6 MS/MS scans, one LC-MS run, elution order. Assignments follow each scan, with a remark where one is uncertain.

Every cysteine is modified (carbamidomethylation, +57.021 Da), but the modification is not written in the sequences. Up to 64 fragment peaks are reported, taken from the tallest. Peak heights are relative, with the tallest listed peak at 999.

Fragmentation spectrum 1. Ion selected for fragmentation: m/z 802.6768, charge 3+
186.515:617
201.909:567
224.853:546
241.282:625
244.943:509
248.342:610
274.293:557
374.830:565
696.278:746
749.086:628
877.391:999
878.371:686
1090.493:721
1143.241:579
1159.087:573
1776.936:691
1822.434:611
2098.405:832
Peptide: NDHNTNQYNNTNVNNECVNK
P(correct): 0.60
Could also be: none close
Annotation:
| m/z | ion |
|---|---|
| 877.391 | y7 |
| 696.278 | b6 |
| 1090.493 | y9 |

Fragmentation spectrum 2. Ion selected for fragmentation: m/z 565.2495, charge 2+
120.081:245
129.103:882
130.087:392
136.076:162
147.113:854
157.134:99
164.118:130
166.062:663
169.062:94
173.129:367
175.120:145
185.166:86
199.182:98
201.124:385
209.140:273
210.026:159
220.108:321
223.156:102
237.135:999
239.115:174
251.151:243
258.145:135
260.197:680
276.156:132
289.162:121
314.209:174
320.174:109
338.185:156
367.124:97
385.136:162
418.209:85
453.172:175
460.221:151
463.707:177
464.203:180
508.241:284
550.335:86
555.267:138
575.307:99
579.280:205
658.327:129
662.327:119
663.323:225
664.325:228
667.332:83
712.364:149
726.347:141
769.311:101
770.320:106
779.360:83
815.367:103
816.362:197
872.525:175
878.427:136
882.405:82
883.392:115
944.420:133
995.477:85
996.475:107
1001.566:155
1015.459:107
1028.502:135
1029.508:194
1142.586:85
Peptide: no peptide assigned
Some peaks fit a peptide that may have been co-isolated: VHTVLISTQHAEDIK [z=3] - y1 147.113, b2 237.135, y2 260.197, b3 338.185, b5 550.335, y5 575.307, y6 712.364, y9 1028.502

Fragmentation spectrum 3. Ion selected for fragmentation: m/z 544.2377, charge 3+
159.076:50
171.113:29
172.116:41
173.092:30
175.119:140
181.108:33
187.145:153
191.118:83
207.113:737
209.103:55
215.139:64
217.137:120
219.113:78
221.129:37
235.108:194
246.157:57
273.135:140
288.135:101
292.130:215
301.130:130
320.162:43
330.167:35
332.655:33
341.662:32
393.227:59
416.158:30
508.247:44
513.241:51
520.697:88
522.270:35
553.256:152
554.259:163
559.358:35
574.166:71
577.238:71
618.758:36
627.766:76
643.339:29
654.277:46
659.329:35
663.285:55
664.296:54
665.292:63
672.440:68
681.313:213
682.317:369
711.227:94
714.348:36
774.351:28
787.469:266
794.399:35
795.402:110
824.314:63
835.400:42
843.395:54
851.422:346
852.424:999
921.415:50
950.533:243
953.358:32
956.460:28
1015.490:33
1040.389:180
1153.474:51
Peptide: unassigned
Some peaks fit a peptide that may have been co-isolated: HYDLITGIR [z=2] - y1 175.119, b2 301.130, b3 416.158, y5 559.358, y6 672.440, y7 787.469, y8 950.533

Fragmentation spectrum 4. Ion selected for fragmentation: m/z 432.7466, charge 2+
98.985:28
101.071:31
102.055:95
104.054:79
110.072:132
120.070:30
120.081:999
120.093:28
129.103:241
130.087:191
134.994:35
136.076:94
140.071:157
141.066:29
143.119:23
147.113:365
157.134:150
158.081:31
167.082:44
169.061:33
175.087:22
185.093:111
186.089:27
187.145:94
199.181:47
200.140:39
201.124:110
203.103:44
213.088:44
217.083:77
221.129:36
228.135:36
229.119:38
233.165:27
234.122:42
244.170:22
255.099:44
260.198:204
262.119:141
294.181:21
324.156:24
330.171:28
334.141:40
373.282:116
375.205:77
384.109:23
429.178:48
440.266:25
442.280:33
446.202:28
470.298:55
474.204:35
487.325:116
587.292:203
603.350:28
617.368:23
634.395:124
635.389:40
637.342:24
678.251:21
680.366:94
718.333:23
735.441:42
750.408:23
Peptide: ETFNLLK
P(correct): 0.95
Could also be: none close
Annotation:
| m/z | ion |
|---|---|
| 120.081 | F immonium |
| 147.113 | y1 |
| 129.103 | y1-H2O |
| 260.198 | y2 |
| 130.087 | y1-NH3 |
| 262.119 | int FN |
| 634.395 | y5 |
| 487.325 | y4 |
| 373.282 | y3 |
| 102.055 | a1 |
| 375.205 | int FNL |
| 470.298 | y4-NH3 |
| 203.103 | a2 |
| 213.088 | b2-H2O |
| 234.122 | int FN-CO |
| 735.441 | y6 |
| 200.140 | int NL-CO |
| 228.135 | int NL |
| 474.204 | b4-H2O |
| 617.368 | y5-NH3 |
| 244.170 | y4(2+) |

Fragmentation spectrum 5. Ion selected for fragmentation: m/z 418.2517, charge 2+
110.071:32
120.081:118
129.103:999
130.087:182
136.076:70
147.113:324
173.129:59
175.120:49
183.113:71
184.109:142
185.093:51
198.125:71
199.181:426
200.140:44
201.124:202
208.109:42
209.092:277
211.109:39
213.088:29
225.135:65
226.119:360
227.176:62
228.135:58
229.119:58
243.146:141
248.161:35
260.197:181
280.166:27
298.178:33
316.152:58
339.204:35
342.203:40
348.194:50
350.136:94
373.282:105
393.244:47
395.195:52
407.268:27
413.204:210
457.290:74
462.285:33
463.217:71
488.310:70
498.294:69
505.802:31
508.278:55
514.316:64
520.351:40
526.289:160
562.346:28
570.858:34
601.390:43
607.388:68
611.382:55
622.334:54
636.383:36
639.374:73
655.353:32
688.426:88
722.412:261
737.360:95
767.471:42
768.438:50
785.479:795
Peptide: LDSLFIK
P(correct): 0.45
Could also be: ISDFLLK, 0.35; IDISFLK, 0.10
More than one sequence is compatible with the scan.
Annotation, assuming the first:
| m/z | ion |
|---|---|
| 129.103 | y1-H2O |
| 147.113 | y1 |
| 722.412 | y6 |
| 201.124 | a2 |
| 130.087 | y1-NH3 |
| 260.197 | y2 |
| 120.081 | F immonium |
| 607.388 | y5 |
| 316.152 | b3 |
| 229.119 | b2 |
| 348.194 | int SLF |
| 520.351 | y4 |
| 211.109 | b2-H2O |
| 407.268 | y3 |
Probably mixed in: LLNKPSLDLLK [z=3] - b2 227.176, y3 373.282, y4 488.310, y6 688.426, y7 785.479

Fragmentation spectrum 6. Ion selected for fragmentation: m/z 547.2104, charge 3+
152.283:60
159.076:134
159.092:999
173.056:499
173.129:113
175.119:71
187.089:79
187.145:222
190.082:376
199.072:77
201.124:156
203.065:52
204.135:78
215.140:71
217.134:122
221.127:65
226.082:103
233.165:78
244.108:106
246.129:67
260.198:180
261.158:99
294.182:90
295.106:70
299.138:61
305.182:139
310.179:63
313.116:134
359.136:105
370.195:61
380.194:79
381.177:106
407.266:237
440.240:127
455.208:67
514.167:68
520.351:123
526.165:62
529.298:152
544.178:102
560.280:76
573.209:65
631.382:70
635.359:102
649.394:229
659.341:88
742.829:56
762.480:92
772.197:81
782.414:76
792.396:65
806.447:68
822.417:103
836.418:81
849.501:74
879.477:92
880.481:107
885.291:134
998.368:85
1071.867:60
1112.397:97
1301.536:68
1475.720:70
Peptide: no peptide assigned

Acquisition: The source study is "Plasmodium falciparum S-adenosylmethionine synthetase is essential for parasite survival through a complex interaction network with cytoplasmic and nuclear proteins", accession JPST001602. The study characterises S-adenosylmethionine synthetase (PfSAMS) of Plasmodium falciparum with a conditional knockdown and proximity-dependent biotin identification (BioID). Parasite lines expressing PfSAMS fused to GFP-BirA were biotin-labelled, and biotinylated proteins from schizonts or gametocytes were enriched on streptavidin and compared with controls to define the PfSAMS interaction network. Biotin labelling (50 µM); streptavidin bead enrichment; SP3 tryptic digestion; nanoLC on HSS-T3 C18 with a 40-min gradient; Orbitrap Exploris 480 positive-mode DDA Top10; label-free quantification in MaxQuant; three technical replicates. The sample: organism: Plasmodium falciparum; strain: NF54; extract: streptavidin pull-down of biotinylated proteins; method: nanoLC-MS/MS Orbitrap Exploris 480 DDA positive mode. Enzyme used for proteolysis: trypsin. Fragmentation mode: HCD.